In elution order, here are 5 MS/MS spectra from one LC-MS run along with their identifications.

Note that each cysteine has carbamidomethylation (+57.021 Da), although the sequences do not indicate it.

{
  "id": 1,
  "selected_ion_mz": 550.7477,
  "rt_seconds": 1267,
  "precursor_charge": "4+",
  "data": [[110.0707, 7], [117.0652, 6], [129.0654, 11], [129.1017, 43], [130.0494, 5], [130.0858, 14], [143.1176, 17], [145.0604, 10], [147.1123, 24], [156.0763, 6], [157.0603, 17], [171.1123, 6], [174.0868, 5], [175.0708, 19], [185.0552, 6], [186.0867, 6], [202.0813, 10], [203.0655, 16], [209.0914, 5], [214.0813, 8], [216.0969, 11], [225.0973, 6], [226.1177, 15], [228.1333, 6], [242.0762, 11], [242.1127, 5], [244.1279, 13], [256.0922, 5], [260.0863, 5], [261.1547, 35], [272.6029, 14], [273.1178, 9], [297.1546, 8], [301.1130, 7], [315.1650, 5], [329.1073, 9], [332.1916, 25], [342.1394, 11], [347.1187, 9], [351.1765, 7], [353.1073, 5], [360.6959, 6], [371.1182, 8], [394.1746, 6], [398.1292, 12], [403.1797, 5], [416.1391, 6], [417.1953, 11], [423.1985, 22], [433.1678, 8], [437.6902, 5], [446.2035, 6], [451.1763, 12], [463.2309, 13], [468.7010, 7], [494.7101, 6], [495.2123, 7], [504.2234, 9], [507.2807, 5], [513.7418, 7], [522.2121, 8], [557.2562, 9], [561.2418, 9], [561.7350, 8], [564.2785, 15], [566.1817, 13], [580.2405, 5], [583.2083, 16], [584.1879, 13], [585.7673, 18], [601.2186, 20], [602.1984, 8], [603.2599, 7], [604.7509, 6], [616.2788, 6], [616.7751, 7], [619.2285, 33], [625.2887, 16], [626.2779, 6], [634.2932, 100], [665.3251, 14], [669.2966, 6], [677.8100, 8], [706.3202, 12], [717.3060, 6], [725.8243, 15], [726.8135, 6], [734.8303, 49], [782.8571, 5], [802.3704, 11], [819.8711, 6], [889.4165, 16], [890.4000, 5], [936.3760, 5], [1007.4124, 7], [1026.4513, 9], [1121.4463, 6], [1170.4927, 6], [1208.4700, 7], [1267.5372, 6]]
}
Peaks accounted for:
  147.1123 y1 +K
  261.1547 y2 +N
  332.1916 y3 +A
  463.2309 y4 +M
  564.2785 y5 +T
  665.3251 y6 +T
  889.4165 y8 +SH
  513.7418 y9^2 +H
  557.2562 y10^2 +S
  585.7673 y11^2 +G
  634.2932 y12^2 +P
  423.1985 y12^3
  677.8100 y13^2 +S
  706.3202 y14^2 +G
  734.8303 y15^2 +G
  203.0655 b2 +N[Deamidated]S
  260.0863 b3 +G
  347.1187 b4 +S
  619.2285 b7 +SQG
  129.1017 y1-H2O
  130.0858 y1-NH3
  244.1279 y2-NH3
  315.1650 y3-NH3
  446.2035 y4-NH3
  625.2887 y12-H2O^2
  669.2966 y13-NH3^2
  725.8243 y15-H2O^2
  782.8571 y16-NH3^2
  185.0552 b2-H2O
  242.0762 b3-H2O
  329.1073 b4-H2O
  416.1391 b5-H2O
  601.2186 b7-H2O
  602.1984 b7-NH3
  175.0708 a2
  117.0652 SG-CO internal
  143.1176 GL-CO internal
  145.0604 SG internal
  171.1123 GL internal
  186.0867 QG internal
  202.0813 GGS internal
  216.0969 SQ internal
  225.0973 SH internal
  228.1333 GLG internal
  242.1127 GSP internal
  273.1178 SQG internal
  603.2599 PGSHSH internal
  110.0707 imm. H
First choice: N[Deamidated]SGSSQGLGGSPGSHSHTTMANK (almost certain)
Modified residues: deamidation on N1
Backbone bonds with an ion: 18 of 22

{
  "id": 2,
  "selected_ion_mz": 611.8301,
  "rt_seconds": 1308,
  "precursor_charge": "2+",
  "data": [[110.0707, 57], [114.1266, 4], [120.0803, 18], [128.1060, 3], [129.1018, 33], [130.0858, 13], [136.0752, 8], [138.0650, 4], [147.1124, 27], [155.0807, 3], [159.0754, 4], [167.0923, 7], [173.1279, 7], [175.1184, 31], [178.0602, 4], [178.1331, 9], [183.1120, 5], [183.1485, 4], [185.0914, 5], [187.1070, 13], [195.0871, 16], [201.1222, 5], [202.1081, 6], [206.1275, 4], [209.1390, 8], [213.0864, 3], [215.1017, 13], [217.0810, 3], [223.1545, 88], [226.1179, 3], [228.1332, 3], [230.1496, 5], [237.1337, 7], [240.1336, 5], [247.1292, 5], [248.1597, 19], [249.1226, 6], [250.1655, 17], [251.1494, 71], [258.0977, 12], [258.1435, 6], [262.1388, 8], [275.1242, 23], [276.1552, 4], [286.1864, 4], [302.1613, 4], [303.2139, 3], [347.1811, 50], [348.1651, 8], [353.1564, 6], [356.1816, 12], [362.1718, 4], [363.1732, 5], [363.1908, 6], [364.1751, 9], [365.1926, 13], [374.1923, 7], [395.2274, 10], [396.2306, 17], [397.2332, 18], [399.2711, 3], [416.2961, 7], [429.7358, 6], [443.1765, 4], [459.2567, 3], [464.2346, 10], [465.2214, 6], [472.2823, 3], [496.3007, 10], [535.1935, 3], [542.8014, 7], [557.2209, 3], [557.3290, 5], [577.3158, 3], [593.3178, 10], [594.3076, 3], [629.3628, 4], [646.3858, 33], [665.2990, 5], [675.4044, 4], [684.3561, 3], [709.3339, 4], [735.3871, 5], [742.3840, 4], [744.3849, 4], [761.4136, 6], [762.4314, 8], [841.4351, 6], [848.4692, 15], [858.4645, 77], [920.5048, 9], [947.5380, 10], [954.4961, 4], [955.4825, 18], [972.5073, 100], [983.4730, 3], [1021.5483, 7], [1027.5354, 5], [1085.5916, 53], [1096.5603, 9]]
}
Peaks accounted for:
  175.1184 y1 +R
  303.2139 y2 +K
  416.2961 y3 +L
  646.3858 y5 +TE
  761.4136 y6 +D
  858.4645 y7 +P
  429.7358 y7^2
  972.5073 y8 +N
  1085.5916 y9 +L
  251.1494 b2 +HL
  365.1926 b3 +N
  286.1864 y2-NH3
  399.2711 y3-NH3
  629.3628 y5-NH3
  744.3849 y6-NH3
  841.4351 y7-NH3
  954.4961 y8-H2O
  955.4825 y8-NH3
  347.1811 b3-H2O
  348.1651 b3-NH3
  223.1545 a2
  185.0914 PD-CO internal
  213.0864 PD internal
  217.0810 DT internal
  228.1332 LN internal
  443.1765 PDTE internal
  684.3561 PDTELK internal
  110.0707 imm. H
First choice: HLNPDTELKR (almost certain)
Modified residues: none
Backbone bonds with an ion: 8 of 9

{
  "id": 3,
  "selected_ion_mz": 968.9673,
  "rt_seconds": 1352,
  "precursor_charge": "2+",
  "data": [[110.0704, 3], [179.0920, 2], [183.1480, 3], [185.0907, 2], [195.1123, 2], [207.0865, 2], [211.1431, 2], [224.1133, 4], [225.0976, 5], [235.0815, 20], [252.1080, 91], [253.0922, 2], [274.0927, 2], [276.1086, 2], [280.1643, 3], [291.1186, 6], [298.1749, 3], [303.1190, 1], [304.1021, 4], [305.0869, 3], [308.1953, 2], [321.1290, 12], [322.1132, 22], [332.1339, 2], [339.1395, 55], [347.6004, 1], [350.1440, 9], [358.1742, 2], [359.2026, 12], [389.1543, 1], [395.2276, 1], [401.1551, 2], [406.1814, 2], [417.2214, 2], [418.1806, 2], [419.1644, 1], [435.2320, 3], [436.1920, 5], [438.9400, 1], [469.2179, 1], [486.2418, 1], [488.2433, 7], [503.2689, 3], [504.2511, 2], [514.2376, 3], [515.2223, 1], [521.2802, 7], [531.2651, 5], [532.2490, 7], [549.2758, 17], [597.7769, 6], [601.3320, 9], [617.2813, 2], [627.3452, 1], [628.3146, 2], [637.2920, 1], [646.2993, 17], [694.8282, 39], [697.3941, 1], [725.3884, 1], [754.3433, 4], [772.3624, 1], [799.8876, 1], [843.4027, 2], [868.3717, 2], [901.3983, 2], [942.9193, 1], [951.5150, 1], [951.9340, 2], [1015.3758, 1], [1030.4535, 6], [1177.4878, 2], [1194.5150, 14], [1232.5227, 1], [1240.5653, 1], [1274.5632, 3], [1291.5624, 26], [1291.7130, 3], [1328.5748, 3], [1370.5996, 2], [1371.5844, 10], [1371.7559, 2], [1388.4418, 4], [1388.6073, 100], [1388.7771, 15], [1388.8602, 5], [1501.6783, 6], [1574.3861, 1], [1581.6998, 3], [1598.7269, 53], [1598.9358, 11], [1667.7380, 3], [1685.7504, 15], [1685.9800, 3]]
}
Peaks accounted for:
  359.2026 y3 +PSR
  488.2433 y4 +E
  617.2813 y5 +E
  754.3433 y6 +H
  597.7769 y10^2
  646.2993 y11^2 +P
  694.8282 y12^2 +P
  252.1080 b2 +NH
  339.1395 b3 +S
  436.1920 b4 +P
  549.2758 b5 +L
  1274.5632 y11-NH3
  637.2920 y11-H2O^2
  235.0815 b2-NH3
  321.1290 b3-H2O
  322.1132 b3-NH3
  418.1806 b4-H2O
  419.1644 b4-NH3
  531.2651 b5-H2O
  532.2490 b5-NH3
  628.3146 b6-H2O
  224.1133 a2
  521.2802 a5
  183.1480 PL-CO internal
  185.0907 SP internal
  195.1123 PP internal
  207.0865 HS-H2O internal
  211.1431 PL internal
  225.0976 HS internal
  280.1643 SPL-H2O internal
  298.1749 SPL internal
  308.1953 PLP internal
  395.2276 SPLP internal
  435.2320 HSPL internal
  110.0704 imm. H
First choice: NHSPLPPPQTNHEEPSR (almost certain)
Modified residues: none
Backbone bonds with an ion: 10 of 16

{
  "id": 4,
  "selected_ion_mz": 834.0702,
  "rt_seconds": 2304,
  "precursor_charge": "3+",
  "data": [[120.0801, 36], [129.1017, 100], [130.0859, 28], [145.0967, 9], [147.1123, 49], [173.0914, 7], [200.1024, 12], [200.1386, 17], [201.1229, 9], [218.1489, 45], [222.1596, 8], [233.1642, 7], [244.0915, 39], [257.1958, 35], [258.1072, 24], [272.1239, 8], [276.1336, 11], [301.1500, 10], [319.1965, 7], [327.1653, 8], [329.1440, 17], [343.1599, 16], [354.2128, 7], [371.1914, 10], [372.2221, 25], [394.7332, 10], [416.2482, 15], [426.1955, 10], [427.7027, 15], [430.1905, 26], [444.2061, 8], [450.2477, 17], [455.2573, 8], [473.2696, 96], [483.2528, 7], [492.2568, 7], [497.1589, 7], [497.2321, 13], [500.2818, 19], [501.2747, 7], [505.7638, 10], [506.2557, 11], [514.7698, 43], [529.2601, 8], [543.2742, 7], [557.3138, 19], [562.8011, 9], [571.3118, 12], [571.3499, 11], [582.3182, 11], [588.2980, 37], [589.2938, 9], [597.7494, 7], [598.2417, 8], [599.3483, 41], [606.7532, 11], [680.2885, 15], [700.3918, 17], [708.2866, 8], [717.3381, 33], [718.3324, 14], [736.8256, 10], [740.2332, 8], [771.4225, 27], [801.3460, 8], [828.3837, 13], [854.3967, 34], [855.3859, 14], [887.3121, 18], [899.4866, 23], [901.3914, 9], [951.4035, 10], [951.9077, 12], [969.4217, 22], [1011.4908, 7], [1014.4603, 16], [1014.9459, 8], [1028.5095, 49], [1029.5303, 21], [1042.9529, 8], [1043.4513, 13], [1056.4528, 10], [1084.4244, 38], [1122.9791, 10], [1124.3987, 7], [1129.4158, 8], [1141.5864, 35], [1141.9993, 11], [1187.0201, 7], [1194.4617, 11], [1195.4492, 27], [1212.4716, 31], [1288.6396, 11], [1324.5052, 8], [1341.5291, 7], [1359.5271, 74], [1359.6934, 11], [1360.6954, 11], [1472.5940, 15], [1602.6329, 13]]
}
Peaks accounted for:
  147.1123 y1 +K
  218.1489 y2 +A
  319.1965 y3 +T
  416.2482 y4 +P
  473.2696 y5 +G
  588.2980 y6 +D
  717.3381 y7 +E
  854.3967 y8 +H
  427.7027 y8^2
  969.4217 y9 +N[Deamidated]
  606.7532 y11^2 +QD
  680.2885 y12^2 +F
  736.8256 y13^2 +I
  801.3460 y14^2 +E
  257.1958 b2 +KK
  129.1017 b2^2
  372.2221 b3 +D
  500.2818 b4 +Q
  599.3483 b5 +V
  700.3918 b6 +T
  899.4866 b8 +AQ
  450.2477 b8^2
  514.7698 b9^2 +E
  571.3118 b10^2 +I
  1014.4603 b17^2
  130.0859 y1-NH3
  200.1386 y2-H2O
  201.1229 y2-NH3
  455.2573 y5-H2O
  951.4035 y9-H2O
  597.7494 y11-H2O^2
  598.2417 y11-NH3^2
  354.2128 b3-H2O
  483.2528 b4-NH3
  582.3182 b5-NH3
  505.7638 b9-H2O^2
  506.2557 b9-NH3^2
  562.8011 b10-NH3^2
  571.3499 a5
  828.3837 prec-NH3^3
  145.0967 TA-CO internal
  173.0914 TA internal
  200.1024 AQ internal
  244.0915 DQ internal
  258.1072 QE internal
  276.1336 FQ internal
  301.1500 TAQ internal
  327.1653 GPTA internal
  329.1440 AQE internal
  343.1599 DQV internal
  371.1914 QEI internal
  430.1905 TAQE internal
  444.2061 DQVT internal
  497.1589 DN[Deamidated]HE internal
  120.0801 imm. F
First choice: KKDQVTAQEIFQDN[Deamidated]HEDGPTAK (almost certain)
Modified residues: deamidation on N14
Backbone bonds with an ion: 18 of 21

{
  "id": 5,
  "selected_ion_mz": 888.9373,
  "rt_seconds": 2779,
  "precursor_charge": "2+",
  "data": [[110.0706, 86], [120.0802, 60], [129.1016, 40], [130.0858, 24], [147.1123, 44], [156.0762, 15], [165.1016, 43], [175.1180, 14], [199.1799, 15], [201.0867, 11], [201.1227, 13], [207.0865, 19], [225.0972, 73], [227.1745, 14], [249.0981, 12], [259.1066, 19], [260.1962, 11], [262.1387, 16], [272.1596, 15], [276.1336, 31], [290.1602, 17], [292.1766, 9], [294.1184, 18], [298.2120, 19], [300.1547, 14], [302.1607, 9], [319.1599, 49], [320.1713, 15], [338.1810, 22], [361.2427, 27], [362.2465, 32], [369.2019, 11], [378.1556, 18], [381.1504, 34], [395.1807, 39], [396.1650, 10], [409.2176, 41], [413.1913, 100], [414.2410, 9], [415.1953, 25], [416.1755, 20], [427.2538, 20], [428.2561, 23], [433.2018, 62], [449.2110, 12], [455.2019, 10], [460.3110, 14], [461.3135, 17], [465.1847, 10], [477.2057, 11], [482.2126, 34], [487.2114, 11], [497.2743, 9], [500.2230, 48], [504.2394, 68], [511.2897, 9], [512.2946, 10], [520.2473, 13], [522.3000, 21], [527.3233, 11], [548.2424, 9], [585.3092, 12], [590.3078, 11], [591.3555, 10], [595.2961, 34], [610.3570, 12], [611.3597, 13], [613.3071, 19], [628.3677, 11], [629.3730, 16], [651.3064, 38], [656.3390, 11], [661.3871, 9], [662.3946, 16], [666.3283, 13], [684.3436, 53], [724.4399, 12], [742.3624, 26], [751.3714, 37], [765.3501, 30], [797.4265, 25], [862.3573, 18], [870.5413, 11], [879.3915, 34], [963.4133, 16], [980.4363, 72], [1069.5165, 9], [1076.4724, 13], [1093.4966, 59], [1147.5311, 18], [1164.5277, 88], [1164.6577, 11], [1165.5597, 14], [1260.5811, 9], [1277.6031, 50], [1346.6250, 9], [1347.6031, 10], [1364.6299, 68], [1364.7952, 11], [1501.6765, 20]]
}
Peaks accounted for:
  147.1123 y1 +K
  262.1387 y2 +D
  319.1599 y3 +G
  433.2018 y4 +N
  504.2394 y5 +A
  651.3064 y6 +F
  765.3501 y7 +N
  879.3915 y8 +N
  980.4363 y9 +T
  751.3714 y14^2
  276.1336 b2 +FQ
  413.1913 b3 +H
  500.2230 b4 +S
  613.3071 b5 +L
  684.3436 b6 +A
  797.4265 b7 +I
  129.1016 y1-H2O
  130.0858 y1-NH3
  415.1953 y4-H2O
  416.1755 y4-NH3
  487.2114 y5-NH3
  862.3573 y8-NH3
  963.4133 y9-NH3
  1147.5311 y11-NH3
  742.3624 y14-H2O^2
  259.1066 b2-NH3
  395.1807 b3-H2O
  396.1650 b3-NH3
  482.2126 b4-H2O
  595.2961 b5-H2O
  666.3283 b6-H2O
  585.3092 a5
  201.1227 SL internal
  207.0865 HS-H2O internal
  225.0972 HS internal
  272.1596 SLA internal
  298.2120 LAI internal
  320.1713 HSL-H2O internal
  338.1810 HSL internal
  409.2176 HSLA internal
  477.2057 TNNF internal
  110.0706 imm. H
  120.0802 imm. F
First choice: FQHSLAITNNFANGDK (almost certain)
Modified residues: none
Backbone bonds with an ion: 14 of 15

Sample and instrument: The sample comes from Homo sapiens. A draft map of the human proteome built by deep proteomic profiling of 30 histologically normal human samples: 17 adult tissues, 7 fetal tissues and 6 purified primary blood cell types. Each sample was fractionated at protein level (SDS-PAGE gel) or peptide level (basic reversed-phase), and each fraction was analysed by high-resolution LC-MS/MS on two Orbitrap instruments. Recorded for this sample: clinical group: histologically normal; time: adult; material: CD8+ T cells; extract: basic reversed-phase peptide fractionation; method: basic reversed-phase fractionation, LTQ Orbitrap Elite; fraction: 20. Peptides were generated by digestion with trypsin. MS2 fragmentation method: HCD.